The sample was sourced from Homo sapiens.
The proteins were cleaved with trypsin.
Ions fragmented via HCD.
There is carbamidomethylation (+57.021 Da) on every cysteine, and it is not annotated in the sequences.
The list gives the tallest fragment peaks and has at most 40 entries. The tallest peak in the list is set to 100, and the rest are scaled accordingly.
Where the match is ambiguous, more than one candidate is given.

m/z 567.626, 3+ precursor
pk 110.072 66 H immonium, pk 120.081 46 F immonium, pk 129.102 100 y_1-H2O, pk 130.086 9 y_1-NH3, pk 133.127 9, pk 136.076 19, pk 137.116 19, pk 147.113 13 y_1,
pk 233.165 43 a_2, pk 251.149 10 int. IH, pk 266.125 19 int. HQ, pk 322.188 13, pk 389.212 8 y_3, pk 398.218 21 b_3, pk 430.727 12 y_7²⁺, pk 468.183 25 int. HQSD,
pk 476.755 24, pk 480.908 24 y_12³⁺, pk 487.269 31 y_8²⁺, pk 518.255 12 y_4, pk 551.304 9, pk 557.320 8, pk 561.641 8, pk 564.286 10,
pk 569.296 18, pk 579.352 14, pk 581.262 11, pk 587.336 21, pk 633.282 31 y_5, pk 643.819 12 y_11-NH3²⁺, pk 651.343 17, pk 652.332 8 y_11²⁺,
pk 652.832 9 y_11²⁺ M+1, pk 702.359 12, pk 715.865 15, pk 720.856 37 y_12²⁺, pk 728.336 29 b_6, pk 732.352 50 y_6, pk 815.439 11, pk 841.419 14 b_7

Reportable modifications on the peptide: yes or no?
Modifications to report: none.

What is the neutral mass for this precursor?
Using (m/z − 1.00728) × 3, the mass is 1699.856 Da.

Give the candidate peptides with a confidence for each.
{"FIHQSDLKVDENQK": 0.99}